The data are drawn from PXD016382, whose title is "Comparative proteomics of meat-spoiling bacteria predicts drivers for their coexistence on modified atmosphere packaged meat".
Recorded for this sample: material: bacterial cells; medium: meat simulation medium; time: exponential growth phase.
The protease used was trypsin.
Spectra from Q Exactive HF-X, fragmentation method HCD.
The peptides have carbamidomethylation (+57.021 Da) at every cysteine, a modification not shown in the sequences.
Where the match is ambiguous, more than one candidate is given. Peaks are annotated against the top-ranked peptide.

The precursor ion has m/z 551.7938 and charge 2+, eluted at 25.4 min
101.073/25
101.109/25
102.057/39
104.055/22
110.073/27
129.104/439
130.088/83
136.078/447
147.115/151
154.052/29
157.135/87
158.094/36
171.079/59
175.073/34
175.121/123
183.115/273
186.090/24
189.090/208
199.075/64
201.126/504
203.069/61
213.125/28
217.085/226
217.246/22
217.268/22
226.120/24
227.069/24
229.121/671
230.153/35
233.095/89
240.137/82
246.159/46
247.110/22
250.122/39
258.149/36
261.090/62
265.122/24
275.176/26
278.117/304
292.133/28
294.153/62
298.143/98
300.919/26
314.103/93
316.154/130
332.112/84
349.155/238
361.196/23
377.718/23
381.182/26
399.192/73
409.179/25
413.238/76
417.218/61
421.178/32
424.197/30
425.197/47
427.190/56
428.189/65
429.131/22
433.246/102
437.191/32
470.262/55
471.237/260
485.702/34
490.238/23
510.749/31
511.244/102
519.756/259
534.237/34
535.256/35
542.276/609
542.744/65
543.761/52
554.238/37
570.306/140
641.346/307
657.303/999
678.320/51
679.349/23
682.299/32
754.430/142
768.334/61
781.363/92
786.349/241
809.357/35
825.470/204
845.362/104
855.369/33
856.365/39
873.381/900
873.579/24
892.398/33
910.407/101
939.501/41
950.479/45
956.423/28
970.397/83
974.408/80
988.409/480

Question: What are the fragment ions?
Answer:
147.115 → y1
275.176 → y3
433.246 → y5
570.306 → y6
641.346 → y7
754.430 → y8
377.718 → y8++
825.470 → y9
413.238 → y9++
470.262 → y10++
278.117 → b2
349.155 → b3
129.104 → y1-H2O
130.088 → y1-NH3
201.126 → y2-NH3
258.149 → y3-NH3
261.090 → b2-NH3
250.122 → a2
101.109 → imm. K
110.073 → imm. H
136.078 → imm. Y

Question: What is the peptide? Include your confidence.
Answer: {"YNAIAHGTGAK": "near certain, 99%"}